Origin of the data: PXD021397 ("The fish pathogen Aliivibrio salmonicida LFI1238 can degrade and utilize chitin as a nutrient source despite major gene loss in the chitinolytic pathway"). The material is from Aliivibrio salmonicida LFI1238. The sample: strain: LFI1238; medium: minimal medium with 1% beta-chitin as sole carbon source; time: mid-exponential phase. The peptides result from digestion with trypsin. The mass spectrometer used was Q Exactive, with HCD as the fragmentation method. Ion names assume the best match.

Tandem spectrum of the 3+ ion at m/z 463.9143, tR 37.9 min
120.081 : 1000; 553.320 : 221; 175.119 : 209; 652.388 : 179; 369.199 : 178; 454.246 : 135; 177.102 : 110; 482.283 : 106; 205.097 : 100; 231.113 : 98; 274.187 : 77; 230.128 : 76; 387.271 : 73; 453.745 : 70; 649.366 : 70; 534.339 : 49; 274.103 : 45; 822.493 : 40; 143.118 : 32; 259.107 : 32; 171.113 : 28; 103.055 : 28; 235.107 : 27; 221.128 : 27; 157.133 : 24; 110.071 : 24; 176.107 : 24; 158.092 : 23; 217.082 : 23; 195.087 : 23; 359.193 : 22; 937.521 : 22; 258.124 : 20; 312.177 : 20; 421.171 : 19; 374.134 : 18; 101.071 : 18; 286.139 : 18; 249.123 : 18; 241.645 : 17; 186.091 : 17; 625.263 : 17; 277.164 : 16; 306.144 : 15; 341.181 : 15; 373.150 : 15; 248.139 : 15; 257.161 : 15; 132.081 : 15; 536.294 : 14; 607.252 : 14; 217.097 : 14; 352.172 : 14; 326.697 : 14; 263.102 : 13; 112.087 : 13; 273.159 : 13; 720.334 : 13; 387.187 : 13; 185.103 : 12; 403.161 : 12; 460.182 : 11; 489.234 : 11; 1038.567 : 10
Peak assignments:
175.12  y1
312.18  y2
369.20  y3
185.10  y3(2+)
482.28  y4
241.65  y4(2+)
553.32  y5
277.16  y5(2+)
652.39  y6
326.70  y6(2+)
822.49  y8
937.52  y9
1038.57  y10
205.10  b2
625.26  b6
158.09  y1-17
536.29  y5-17
607.25  b6-18
720.33  b7-18
177.10  a2
143.12  int(GI-28)
171.11  int(GI)
195.09  int(GH)
217.08  int(TD)
221.13  int(FT-28)
231.11  int(FT-18)
249.12  int(FT)
274.10  int(TDG)
286.14  int(DGI)
306.14  int(GFT)
387.19  int(TDGI)
421.17  int(GFTD)
110.07  imm(H)
112.09  imm(R-17)
120.08  imm(F)
Proposed peptide: FGFTDGIVAIGHR (secure)
PTMs: none; Molecular formula: C64H96N18O17; Error: +0.7 ppm; Matched intensity: 74%; Protein: Acetate kinase (ackA, B6ESI8); Order not shown by the fragments: F1-G2